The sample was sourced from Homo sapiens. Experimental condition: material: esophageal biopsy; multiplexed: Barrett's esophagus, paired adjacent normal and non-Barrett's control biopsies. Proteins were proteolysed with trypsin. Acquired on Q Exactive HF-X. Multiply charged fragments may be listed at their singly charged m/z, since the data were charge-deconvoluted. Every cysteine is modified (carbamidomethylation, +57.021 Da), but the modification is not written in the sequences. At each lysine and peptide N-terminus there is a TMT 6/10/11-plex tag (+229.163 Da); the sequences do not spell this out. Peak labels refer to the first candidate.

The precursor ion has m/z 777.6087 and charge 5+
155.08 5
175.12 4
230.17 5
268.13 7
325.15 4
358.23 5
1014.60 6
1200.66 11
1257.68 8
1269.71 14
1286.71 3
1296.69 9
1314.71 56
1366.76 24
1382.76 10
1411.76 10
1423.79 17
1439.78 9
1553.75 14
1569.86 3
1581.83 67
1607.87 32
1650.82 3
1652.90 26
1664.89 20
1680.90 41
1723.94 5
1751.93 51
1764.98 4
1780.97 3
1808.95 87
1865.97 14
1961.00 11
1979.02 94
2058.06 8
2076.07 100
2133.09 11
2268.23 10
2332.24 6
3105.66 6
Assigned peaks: y1 at 175.12, y10 at 1269.71, y11 at 1366.76, y12 at 1423.79, y14 at 1607.87, y15 at 1664.89, y18 at 1865.97, y19 at 1979.02, b2 at 358.23, b6 at 1014.60, b8 at 1200.66, b9 at 1257.68, b10 at 1314.71, b11 at 1411.76, b13 at 1581.83, b14 at 1680.90, b15 at 1751.93, b16 at 1808.95, b19 at 2076.07, b20 at 2133.09, y19-18 at 1961.00, b10-18 at 1296.69, b19-18 at 2058.06, a10 at 1286.71, a14 at 1652.90, a15 at 1723.94, a16 at 1780.97, internal GP at 155.08, internal GPP[Oxidation] at 268.13, internal GGPP[Oxidation] at 325.15, tag ion at 230.17
ID: GAP[Oxidation]GEKGEGGPP[Oxidation]GVAGPP[Oxidation]GGSGP[Oxidation]AGPP[Oxidation]GPQGVKGER [40%]; alternatively GAP[Oxidation]GEKGEGGPP[Oxidation]GVAGPP[Oxidation]GGSGPAGP[Oxidation]P[Oxidation]GPQGVKGER [25%]
Localization is not certain.
Observed mass: 3883.007 Da